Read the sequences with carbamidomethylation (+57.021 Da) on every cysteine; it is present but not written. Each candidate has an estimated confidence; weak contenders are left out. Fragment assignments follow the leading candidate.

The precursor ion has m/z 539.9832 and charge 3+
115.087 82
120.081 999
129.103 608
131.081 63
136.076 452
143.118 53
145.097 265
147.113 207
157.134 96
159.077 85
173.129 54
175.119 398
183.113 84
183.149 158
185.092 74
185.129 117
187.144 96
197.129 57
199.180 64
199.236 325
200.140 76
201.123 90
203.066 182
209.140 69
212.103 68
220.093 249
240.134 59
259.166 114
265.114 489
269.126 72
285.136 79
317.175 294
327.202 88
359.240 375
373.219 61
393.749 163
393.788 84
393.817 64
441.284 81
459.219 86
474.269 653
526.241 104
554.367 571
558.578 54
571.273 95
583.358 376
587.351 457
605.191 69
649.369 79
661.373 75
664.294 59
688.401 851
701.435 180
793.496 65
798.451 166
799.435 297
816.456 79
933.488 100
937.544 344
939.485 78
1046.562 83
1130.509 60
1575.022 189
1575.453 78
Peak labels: 120.081 is b2-H2O²⁺ | 157.134 is int LA-CO | 175.119 is y1 | 185.129 is int LA | 240.134 is b2-NH3 | 359.240 is y3 | 441.284 is b4 | 474.269 is y4 | 554.367 is b5 | 587.351 is y5 | 688.401 is y6 | 701.435 is b6 | 798.451 is y7-H2O | 799.435 is y7-NH3 | 816.456 is y7 | 1046.562 is y9-H2O
Candidates:
  KQLALFTQTLDALR (99%)
Formula: C73H124N20O21
Monoisotopic mass: 1616.9250 Da
Share of listed intensity explained: 44%
Cleavages seen: 9 of 13
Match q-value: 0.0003
Protein match: Alanine racemase (alr, A0A0B7GU37)
Order not fixed by the main ion series: K1-A4, A12-L13

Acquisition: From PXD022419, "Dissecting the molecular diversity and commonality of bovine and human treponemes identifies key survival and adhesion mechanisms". The protease used was trypsin. Mass spectrometer: Q Exactive.